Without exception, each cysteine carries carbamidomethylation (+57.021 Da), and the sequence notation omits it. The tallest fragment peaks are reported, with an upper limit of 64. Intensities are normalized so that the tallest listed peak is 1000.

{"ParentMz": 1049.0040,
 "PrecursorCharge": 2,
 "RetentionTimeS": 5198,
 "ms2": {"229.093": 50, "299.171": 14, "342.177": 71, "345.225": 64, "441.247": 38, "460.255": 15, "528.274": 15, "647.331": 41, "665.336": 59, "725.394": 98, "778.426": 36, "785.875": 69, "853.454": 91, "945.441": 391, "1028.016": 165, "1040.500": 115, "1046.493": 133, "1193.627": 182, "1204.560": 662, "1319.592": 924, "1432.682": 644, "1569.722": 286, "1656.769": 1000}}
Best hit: [+43.0058]-NALVSHLDGTTPVCEDIGR, 80%
Neutral mass: 2095.993 Da
Peak labels:
- 229.093: b2
- 342.177: b3
- 345.225: y3
- 441.247: b4
- 460.255: y4
- 528.274: b5
- 647.331: b6-H2O
- 665.336: b6
- 778.426: b7
- 945.441: y8
- 1040.500: prec-NH3^2+
- 1046.493: y9
- 1204.560: y11
- 1319.592: y12
- 1432.682: y13
- 1569.722: y14
- 1656.769: y15

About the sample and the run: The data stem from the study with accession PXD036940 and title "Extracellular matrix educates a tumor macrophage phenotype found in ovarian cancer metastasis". The sample was prepared from Homo sapiens. The sample: clinical group: ovarian cancer metastasis; extract: ECM enrichment, urea solubilization, trypsin digest. Peptides were generated by digestion with trypsin. Mass spectrometer used: Q Exactive.